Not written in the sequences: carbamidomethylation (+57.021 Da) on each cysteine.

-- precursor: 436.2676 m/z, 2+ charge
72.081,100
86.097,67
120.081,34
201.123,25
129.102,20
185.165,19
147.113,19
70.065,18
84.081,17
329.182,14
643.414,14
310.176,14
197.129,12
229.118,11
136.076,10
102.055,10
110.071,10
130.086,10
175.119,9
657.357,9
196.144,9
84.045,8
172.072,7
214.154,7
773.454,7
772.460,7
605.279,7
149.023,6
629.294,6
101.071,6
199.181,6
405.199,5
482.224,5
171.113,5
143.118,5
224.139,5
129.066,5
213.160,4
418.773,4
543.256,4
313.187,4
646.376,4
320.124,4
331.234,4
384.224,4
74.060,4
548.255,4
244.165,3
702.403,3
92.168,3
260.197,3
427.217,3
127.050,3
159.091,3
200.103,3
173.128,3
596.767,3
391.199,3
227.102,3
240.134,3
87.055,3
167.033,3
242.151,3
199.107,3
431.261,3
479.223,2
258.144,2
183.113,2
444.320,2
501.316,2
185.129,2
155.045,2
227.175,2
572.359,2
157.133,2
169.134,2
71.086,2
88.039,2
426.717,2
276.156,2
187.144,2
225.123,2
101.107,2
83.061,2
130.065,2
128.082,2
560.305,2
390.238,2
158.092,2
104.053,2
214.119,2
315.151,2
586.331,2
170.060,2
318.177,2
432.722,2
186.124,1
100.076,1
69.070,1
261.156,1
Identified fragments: 72.081: V immonium, 84.045: E-H2O immonium, 84.081: K-NH3 immonium, 86.097: L/I immonium, 101.071: Q immonium, 101.107: K immonium, 102.055: E immonium, 129.102: y1-H2O+, 130.086: y1-NH3+, 147.113: y1+, 201.123: a2+, 229.118: b2+, 260.197: y2+, 313.187: internal AQL, 331.234: y3+, 384.224: internal AQLA, 444.320: y4+, 643.414: y6+, 772.460: y7+
Putative IDs: {"VEAQLALK": "99%"}
Modified residues: none; Chemical formula: C39H70N10O12; Monoisotopic mass: 870.5175 Da; Precursor error: +3.6 ppm; Neutral mass: 870.521 Da; Residues whose order the peaks leave open: A3-Q4

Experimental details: Sample: Mus musculus. Recorded for this sample: material: brain tryptic digest; dose: 100 ng peptide injected. Enzymatic digestion was performed using trypsin. MS2 spectra: HCD, acquired on Q Exactive.